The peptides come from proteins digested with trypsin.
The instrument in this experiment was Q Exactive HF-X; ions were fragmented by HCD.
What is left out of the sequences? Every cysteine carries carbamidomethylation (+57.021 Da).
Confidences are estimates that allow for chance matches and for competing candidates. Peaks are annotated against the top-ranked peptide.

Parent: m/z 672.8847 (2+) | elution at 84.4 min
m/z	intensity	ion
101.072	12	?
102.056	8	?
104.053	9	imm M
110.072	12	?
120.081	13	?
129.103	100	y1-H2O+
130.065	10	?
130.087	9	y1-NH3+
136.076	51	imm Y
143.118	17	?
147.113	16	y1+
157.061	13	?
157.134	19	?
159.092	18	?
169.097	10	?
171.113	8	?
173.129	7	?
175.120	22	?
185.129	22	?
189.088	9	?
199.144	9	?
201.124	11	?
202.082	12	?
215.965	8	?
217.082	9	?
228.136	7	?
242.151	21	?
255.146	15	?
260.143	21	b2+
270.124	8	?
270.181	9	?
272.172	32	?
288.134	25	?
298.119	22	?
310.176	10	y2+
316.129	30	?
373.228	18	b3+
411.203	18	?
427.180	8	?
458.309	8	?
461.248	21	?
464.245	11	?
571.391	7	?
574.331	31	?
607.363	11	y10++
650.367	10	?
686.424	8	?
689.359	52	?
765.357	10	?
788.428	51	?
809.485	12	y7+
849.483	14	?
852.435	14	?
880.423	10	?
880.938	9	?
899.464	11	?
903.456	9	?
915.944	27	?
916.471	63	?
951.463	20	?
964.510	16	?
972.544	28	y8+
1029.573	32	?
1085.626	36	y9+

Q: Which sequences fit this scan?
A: MKLYSLSVLYK
Match confidence: near certain
Other candidates: none close
Looks chimeric with: EWLQVDLGTQR [z=2] - 175.120 y1+, 316.129 b2+, 461.248 y4+, 574.331 y5+, 689.359 y6+, 788.428 y7+, 1029.573 y9+